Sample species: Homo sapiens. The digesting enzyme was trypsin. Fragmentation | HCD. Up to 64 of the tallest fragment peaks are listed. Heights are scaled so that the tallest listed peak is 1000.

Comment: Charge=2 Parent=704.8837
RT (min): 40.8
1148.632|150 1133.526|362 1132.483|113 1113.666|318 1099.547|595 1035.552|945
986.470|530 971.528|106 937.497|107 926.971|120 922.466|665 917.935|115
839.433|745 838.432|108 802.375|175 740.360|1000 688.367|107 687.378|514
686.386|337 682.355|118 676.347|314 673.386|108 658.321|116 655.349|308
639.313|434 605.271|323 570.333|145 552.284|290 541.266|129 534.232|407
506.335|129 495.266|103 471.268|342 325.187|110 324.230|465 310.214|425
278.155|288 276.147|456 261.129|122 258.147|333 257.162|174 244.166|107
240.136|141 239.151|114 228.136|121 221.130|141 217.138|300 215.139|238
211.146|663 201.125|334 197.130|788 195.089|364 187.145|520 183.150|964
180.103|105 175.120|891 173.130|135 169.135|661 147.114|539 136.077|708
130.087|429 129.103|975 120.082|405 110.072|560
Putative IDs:
- VPILM(ox)VTSGGYQK	0.99
Modified residues: oxidation on M5; Chemical formula: C63H105N15O19S; Theoretical neutral mass: 1407.7432 Da; Intensity explained: 52%; Cleavages seen: 10 of 12; Protein: Histone deacetylase 11 (HDAC11, Q96DB2); Protein positions: 294-306; Taxon: Homo sapiens
Ions assigned: 740.360 (y7); 129.103 (y1-H2O); 1035.552 (y10-CH4SO); 197.130 (b2); 839.433 (y8); 136.077 (Imm-Y); 922.466 (y9-CH4SO); 169.135 (a2); 1099.547 (y10); 147.114 (y1); 986.470 (y9); 324.230 (int. PIL); 639.313 (y6); 130.087 (y1-NH3); 310.214 (b3); 471.268 (int. PILM(ox)); 258.147 (y2-NH3); 655.349 (y12++); 552.284 (y5); 257.162 (y2-H2O); 1148.632 (y11-CH4SO); 570.333 (b5); 506.335 (b5-CH4SO); 971.528 (b10)